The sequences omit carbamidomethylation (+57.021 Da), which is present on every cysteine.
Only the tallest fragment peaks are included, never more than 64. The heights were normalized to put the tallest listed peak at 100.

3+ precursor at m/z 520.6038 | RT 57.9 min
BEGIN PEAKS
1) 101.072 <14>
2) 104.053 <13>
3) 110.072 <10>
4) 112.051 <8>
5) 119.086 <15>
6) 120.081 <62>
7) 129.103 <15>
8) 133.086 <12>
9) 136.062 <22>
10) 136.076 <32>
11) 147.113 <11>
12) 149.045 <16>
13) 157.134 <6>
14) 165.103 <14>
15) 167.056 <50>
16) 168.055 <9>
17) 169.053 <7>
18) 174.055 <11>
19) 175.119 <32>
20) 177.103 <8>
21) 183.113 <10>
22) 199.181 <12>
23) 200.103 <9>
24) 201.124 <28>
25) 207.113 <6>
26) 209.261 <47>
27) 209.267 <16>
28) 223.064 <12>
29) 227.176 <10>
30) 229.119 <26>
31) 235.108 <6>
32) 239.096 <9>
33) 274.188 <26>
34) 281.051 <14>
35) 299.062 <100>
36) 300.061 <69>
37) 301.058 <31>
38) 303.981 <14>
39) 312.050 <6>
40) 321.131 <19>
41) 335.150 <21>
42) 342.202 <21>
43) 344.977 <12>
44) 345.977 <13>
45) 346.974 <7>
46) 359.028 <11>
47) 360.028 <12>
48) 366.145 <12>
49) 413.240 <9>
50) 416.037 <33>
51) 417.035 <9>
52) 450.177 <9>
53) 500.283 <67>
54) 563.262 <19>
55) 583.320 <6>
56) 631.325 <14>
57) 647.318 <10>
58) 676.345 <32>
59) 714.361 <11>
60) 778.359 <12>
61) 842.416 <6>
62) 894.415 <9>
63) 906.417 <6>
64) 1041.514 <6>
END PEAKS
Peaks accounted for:
175.119 → y(1)+
274.188 → y(2)+
500.283 → y(4)+
631.325 → y(5)+
778.359 → y(6)+
906.417 → y(7)+
229.119 → b(2)+
342.202 → b(3)+
714.361 → y(6)-CH4SO+
842.416 → y(7)-CH4SO+
1041.514 → y(9)-CH4SO+
201.124 → a(2)+
413.240 → int. DLIA
101.072 → Imm-Q
104.053 → Imm-M
Likeliest peptide: LDLIAQQM(+15.99)MPEVR, 75%; alternatively LDLIAQQMM(+15.99)PEVR, 25%
Positional isomers that this scan does not fully resolve.
Protein: V-type proton ATPase subunit E 1 (Atp6v1e1, P50518) | Protein's organism: Mus musculus | Neutral mass: 1558.790 Da

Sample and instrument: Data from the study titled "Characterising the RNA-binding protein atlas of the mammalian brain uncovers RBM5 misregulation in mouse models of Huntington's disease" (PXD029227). The sample was sourced from Mus musculus. Conditions of this sample: material: brain hemisphere dissociated cells; genotype: wild type (R6/2 littermate); treatment: UV cross-linked (254 nm); extract: oligo(dT) pull-down of RNA-bound peptides; method: Q Exactive HF, C18 nanoLC, DDA. The proteins underwent trypsin digestion. How were the ions fragmented? By HCD.